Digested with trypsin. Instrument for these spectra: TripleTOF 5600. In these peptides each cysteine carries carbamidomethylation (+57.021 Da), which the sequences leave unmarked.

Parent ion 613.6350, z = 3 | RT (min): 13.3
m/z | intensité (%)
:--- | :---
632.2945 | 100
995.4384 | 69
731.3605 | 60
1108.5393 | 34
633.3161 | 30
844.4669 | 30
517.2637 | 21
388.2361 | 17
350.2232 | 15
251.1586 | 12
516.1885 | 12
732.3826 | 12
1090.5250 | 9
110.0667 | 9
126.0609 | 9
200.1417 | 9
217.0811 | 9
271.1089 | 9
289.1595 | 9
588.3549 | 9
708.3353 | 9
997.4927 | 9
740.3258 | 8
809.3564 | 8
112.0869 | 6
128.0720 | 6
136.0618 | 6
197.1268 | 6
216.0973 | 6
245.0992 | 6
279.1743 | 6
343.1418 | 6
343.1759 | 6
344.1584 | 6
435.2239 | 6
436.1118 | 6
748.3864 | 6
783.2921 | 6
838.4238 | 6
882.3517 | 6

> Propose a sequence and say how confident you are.
VLHENDTGELVDEVNR
Confidence: 0.99

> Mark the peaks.
y5+ (632.2945); b9+ (995.4384); y6+ (731.3605); b10+ (1108.5393); y7+ (844.4669); y4+ (517.2637); y3+ (388.2361); b3+ (350.2232); b10-H2O+ (1090.5250); int. DT (217.0811); y2+ (289.1595); b6+ (708.3353); R-NH3 immonium (112.0869)